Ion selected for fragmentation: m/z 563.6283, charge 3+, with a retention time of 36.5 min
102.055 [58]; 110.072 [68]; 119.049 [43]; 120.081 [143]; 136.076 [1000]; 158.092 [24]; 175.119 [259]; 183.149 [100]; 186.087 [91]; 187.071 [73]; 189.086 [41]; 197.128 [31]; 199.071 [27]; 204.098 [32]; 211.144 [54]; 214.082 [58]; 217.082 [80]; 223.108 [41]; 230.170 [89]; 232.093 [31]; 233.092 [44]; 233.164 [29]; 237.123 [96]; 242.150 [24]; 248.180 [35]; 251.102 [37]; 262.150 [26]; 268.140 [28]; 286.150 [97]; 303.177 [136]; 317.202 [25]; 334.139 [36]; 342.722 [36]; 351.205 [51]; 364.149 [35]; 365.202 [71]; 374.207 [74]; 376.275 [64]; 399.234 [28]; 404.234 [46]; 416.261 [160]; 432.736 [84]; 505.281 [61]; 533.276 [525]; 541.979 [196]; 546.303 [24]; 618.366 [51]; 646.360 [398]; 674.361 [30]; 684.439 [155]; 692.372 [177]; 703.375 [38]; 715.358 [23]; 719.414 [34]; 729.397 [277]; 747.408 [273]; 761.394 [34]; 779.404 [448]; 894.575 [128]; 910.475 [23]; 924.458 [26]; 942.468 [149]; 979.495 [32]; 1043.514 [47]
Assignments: 136.08 is Y immonium; 533.28 is b3; 779.40 is y6; 646.36 is b4; 729.40 is b5-H2O; 747.41 is b5; 175.12 is y1; 692.37 is y5; 416.26 is y3; 942.47 is y7; 120.08 is F immonium; 303.18 is y2; 286.15 is y2-NH3; 230.17 is cleaved tag; 217.08 is int SE; 505.28 is a3; 102.06 is E immonium; 618.37 is a4; 1043.51 is y8; 404.23 is b2; 233.09 is int YS-H2O; 189.09 is int SE-CO; 223.11 is int YS-CO; 251.10 is int YS; 364.15 is int SEF; 719.41 is a5; 761.39 is y6-H2O; 979.50 is b7-H2O; 674.36 is y5-H2O; 399.23 is y3-NH3; 199.07 is int SE-H2O; 924.46 is y7-H2O; 317.20 is b1; 242.15 is int IQ; 158.09 is y1-NH3; 546.30 is y4-NH3; 910.48 is b6
Matches:
  (+229.16)-SSELTYSEFIQR, probability 99%
PTMs: a TMT 6/10/11-plex tag on the N-terminus
Theoretical neutral mass: 1687.8620 Da
Backbone bonds with an ion: 10 of 11
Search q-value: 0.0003

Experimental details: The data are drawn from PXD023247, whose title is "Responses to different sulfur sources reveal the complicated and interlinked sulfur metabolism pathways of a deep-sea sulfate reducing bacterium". organism=Oceanidesulfovibrio marinus. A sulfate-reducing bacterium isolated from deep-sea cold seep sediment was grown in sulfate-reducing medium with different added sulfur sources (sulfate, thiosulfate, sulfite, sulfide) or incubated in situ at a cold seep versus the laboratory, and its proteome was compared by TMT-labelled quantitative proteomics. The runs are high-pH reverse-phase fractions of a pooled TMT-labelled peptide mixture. Conditions of this sample: run type: fraction series; strain: CS1; material: cells. Protease used: trypsin. MS/MS on Q Exactive Plus, fragmentation by HCD.